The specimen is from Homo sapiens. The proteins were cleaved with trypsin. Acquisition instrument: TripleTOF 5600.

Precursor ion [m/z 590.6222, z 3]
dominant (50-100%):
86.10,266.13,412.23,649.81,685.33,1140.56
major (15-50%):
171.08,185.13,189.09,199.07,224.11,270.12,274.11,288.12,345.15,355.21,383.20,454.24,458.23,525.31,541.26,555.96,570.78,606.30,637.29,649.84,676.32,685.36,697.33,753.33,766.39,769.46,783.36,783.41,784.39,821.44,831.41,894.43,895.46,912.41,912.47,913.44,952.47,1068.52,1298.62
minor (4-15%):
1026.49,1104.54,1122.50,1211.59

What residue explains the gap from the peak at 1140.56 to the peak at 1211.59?
Difference 71.03, in line with alanine (A) (residue mass 71.04).

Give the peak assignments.
412.23 (y3 +HQK) | 525.31 (y4 +I) | 1140.56 (y9) | 570.78 (y9++) | 1211.59 (y10 +A) | 606.30 (y10++) | 1298.62 (y11 +S) | 649.81 (y11++) | 685.33 (y12++ +A) | 288.12 (b3 +ESA) | 894.43 (y7-H2O) | 676.32 (y12-H2O++) | 199.07 (b2-H2O) | 383.20 (b4-H2O) | 541.26 (b6-H2O) | 189.09 (a2) | 266.13 (int(HQ))

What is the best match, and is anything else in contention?
ESALASADLEEEIHQK
Assignment confidence: 0.99

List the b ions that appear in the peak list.
b3.